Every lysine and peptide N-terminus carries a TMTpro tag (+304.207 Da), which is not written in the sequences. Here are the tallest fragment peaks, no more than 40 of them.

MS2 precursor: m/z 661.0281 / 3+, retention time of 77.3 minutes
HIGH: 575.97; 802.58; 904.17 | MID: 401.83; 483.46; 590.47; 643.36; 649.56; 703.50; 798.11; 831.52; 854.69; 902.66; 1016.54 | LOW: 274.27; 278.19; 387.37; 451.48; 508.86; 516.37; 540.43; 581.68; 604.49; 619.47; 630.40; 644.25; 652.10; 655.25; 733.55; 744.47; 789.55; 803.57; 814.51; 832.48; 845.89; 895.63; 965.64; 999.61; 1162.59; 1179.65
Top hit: IADVVYNASNNELVR
How sure: 0.99
Formula: C80[13C]7H142N22[15N]2O28
Monoisotopic mass: 1980.0601 Da
Share of listed intensity explained: 84%
Cleavages seen: 12 of 14
Source protein: Small ribosomal subunit protein eS8 (RpS8, Q8MLY8)
Protein's organism: Drosophila melanogaster
Observed mass: 1980.062 Da
Residues the ladder does not order: I1-D3
Fragment matches: [(274.27, "y2"), (387.37, "y3"), (401.83, "b5 2+"), (483.46, "b6 2+"), (508.86, "y9 2+"), (516.37, "y4"), (540.43, "b7 2+"), (575.97, "b8 2+"), (590.47, "y10 2+"), (604.49, "b3"), (619.47, "b9 2+"), (630.40, "y5"), (655.25, "p-H2O 3+"), (703.50, "b4"), (733.55, "b11 2+"), (744.47, "y6"), (798.11, "b12 2+"), (802.58, "b5"), (803.57, "b5 M+1"), (814.51, "y7-NH3"), (831.52, "y7"), (832.48, "y7 M+1"), (854.69, "b13 2+"), (902.66, "y8"), (904.17, "b14 2+"), (965.64, "b6"), (999.61, "y9-NH3"), (1016.54, "y9"), (1162.59, "y10-NH3"), (1179.65, "y10")]

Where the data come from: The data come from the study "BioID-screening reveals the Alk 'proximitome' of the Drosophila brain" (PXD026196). Organism: Drosophila melanogaster. Conditions of this sample: material: larval brain; extract: streptavidin pull-down of biotinylated proteins. The digestion used trypsin. Instrument used: Orbitrap Fusion Lumos. Fragmentation used: CID. Fragment tolerance: 0.5 m/z.